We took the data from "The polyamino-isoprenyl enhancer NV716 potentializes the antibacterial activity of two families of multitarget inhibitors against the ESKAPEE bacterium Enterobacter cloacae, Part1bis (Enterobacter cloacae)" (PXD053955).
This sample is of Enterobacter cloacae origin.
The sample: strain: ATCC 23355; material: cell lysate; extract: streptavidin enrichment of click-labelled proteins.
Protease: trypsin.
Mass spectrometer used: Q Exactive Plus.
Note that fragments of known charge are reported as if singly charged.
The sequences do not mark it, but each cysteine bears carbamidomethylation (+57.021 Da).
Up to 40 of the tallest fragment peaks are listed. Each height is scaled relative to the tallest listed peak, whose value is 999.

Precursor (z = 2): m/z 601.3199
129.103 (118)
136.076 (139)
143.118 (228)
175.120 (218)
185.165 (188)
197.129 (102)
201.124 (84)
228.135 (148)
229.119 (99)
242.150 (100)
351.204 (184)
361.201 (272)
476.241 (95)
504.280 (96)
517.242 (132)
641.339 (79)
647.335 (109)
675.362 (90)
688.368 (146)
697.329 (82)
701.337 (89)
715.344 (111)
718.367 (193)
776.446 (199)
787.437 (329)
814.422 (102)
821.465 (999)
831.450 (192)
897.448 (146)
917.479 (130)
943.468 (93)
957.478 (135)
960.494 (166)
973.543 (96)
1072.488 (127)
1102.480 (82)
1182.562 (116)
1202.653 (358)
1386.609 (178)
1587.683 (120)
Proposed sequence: AAVELAK[+43.0058]DWR
Est. probability: 90%
Modified residues: carbamylation on K7
Calculated monoisotopic mass: 1200.6251 Da
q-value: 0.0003
Observed mass: 1200.625 Da
Stretches of unproven order: A1-V3, K7-D8
Peaks accounted for: 361.20 -> y2, 175.12 -> y1, 718.37 -> y5, 831.45 -> y6, 960.49 -> y7, 647.34 -> y4, 814.42 -> y6-NH3, 242.15 -> b3, 943.47 -> y7-NH3, 701.34 -> y5-NH3